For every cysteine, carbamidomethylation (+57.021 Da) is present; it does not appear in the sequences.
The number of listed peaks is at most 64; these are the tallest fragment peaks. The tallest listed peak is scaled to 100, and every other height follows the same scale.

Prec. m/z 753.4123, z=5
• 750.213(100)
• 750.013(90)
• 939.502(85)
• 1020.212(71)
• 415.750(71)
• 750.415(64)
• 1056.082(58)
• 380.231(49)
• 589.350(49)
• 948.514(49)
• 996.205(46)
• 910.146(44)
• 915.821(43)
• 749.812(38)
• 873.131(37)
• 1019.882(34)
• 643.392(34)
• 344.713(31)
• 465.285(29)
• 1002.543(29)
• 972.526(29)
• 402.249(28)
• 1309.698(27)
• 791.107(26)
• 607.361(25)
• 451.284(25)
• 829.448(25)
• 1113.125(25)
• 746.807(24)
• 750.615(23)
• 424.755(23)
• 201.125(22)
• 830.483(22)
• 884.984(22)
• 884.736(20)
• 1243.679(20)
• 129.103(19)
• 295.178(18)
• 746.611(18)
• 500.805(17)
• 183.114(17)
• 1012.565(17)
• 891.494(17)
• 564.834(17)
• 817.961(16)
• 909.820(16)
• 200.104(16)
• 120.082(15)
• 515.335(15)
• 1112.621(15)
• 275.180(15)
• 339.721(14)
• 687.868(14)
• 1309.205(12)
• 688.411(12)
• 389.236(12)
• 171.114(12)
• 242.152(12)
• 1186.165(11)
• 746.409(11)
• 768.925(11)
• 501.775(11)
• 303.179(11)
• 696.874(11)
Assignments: F immonium at 120.082; internal VA at 171.114; internal AQ at 200.104; a2 at 201.125; internal QL at 242.152; b5-H2O^2 at 295.178; y2 at 303.179; b6-H2O^2 at 344.713; b7-H2O^2 at 380.231; b7^2 at 389.236; y3 at 402.249; b8-H2O^2 at 415.750; b8^2 at 424.755; b9-H2O^2 at 465.285; b10-H2O^2 at 500.805; y8^2 at 501.775; y4 at 515.335; b11-H2O^2 at 564.834; b5-H2O at 589.350; b5 at 607.361; y5 at 643.392; b13-H2O^2 at 687.868; b6-H2O at 688.411; b13^2 at 696.874; parent-H2O^5 at 749.812; parent-NH3^5 at 750.013; parent-NH3^5 M+1 at 750.213; parent-NH3^5 M+2 at 750.415; parent-NH3^5 M+3 at 750.615; y19^3 at 791.107; y13^2 at 817.961; y20^3 at 829.448; b8-H2O at 830.483; y21^3 at 873.131; y14^2 at 891.494; y22^3 at 915.821; y23^3 at 939.502; y15^2 at 948.514; y24^3 at 972.526; y25^3 at 996.205; y8 at 1002.543; y16^2 at 1012.565; y26^3 at 1019.882; y26^3 M+1 at 1020.212; y17^2 at 1056.082; y18^2 at 1112.621; y18^2 M+1 at 1113.125; y19^2 at 1186.165; y20^2 at 1243.679; y21^2 at 1309.205; y21^2 M+1 at 1309.698
Peptide: EVKIHVAAVAQMDFISKNFVYRTLPFDQLVQR, firm, 99%
PTMs: none; Chemical formula: C173H272N46O46S; Calculated mass: 3762.0080 Da; Error: +4.6 ppm; Matched intensity: 86%; Protein: tRNA wybutosine-synthesizing protein 5 (TYW5, A2RUC4); Position in protein: 57-88; Species: Homo sapiens; Observed mass: 3762.025 Da; Residues the ladder does not order: E1-H5, V20-L24, P25-D27, Q31-R32

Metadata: Species of origin: Homo sapiens. The peptides result from digestion with trypsin. Peptides were fragmented with HCD.